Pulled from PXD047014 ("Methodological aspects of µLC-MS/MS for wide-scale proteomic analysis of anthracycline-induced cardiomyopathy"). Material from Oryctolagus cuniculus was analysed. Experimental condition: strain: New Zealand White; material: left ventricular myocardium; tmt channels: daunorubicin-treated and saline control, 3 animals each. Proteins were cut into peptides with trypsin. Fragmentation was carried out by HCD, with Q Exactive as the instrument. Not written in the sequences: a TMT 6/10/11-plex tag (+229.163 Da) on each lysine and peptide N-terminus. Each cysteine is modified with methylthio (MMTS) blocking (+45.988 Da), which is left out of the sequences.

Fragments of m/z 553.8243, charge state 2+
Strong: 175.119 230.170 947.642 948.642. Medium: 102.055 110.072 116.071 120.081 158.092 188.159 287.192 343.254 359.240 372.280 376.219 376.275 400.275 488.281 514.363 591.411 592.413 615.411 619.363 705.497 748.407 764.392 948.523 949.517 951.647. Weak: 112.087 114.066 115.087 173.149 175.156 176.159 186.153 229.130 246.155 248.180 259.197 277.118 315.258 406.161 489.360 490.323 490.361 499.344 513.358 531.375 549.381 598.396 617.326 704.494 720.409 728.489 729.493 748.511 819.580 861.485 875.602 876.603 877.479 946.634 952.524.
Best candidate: LFEELAR
Est. probability: 0.99
Share of listed intensity explained: 38% | Observed mass: 1105.634 Da | Order taken from the database: none
Peak annotations: Imm-E (102.055), Imm-R-NH3 (112.087), Imm-F (120.081), y1-NH3 (158.092), y1 (175.119), y2-NH3 (229.130), tag ion (230.170), y2 (246.155), a1 (315.258), b1 (343.254), y3 (359.240), FEE internal (406.161), y4 (488.281), b2 (490.323), y5 (617.326), b3 (619.363), a4 (720.409), b4 (748.407), y6 (764.392), b5 (861.485)